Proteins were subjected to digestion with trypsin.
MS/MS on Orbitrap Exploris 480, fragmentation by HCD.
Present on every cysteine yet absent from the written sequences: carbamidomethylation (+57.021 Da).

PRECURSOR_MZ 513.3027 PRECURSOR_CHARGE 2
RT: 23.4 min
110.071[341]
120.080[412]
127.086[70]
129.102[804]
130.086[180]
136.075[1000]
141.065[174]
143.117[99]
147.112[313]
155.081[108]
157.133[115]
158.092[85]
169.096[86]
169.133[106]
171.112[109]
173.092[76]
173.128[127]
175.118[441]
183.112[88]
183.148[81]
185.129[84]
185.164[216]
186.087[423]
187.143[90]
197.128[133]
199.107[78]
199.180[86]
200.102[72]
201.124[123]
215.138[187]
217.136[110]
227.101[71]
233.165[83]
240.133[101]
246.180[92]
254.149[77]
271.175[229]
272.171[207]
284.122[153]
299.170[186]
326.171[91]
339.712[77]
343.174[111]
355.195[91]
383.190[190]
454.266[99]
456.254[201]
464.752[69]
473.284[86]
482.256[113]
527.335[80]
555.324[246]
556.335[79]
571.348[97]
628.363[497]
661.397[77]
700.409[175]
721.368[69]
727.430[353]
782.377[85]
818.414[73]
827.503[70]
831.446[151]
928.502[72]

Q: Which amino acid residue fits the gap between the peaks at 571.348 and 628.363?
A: It works out to 57.015, which fits glycine (G) (residue mass 57.021).

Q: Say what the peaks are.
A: 147.112 is y1 +K, 246.180 is y2 +V, 571.348 is y5 +PEV, 628.363 is y6 +G, 727.430 is y7 +V, 186.087 is b3 +GGA, 299.170 is b4 +L, 129.102 is y1-H2O, 130.086 is y1-NH3, 158.092 is a3, 271.175 is a4, 254.149 is int VGP, 284.122 is int GPE, 326.171 is int PEV, 383.190 is int VGPE

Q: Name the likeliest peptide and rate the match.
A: GGALVGPEVVK
Est. probability: 0.99